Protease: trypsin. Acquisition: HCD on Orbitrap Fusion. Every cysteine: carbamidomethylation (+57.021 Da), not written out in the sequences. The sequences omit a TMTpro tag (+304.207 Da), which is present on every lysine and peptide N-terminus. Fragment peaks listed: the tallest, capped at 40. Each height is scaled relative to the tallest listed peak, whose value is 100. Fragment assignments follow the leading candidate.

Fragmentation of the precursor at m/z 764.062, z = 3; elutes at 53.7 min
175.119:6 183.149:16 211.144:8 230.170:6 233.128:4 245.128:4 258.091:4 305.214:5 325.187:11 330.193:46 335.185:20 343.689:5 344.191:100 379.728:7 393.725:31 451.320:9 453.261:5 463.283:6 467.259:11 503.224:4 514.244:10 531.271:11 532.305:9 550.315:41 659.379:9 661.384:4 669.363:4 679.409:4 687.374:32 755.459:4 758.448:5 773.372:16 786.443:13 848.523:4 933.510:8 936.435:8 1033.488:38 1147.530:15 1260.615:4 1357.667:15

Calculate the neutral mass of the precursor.
The m/z less the proton mass (1.00728), all multiplied by 3, is 2289.164 Da.

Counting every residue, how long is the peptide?
18 residues.

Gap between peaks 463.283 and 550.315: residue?
The separation is 87.032, consistent with serine (S) at residue mass 87.032.

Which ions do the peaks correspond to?
175.119 → y1 +R
531.271 → y4 +PCV
773.372 → y7 +GGQ
936.435 → y8 +Y
1033.488 → y9 +P
1147.530 → y10 +N
1260.615 → y11 +I
1357.667 → y12 +P
463.283 → b2 +GT
550.315 → b3 +S
687.374 → b4 +H
344.191 → b4 2+
786.443 → b5 +V
393.725 → b5 2+
933.510 → b6 +F
467.259 → b6 2+
514.244 → y4-NH3
532.305 → b3-H2O
669.363 → b4-H2O
335.185 → b4-H2O 2+
659.379 → a4
758.448 → a5
183.149 → PI-CO internal
211.144 → PI internal
245.128 → FP internal
258.091 → PC internal
325.187 → PIN internal
503.224 → PYGGQ internal
305.214 → cleaved tag

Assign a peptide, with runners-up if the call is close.
GTSHVFPINPYGGQPCVR
Confidence in the match: 99%

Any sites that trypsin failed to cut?
None.

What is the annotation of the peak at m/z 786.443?
The ion b5 accounts for m/z 786.443: the first 5 residues (GTSHV), charge 1+.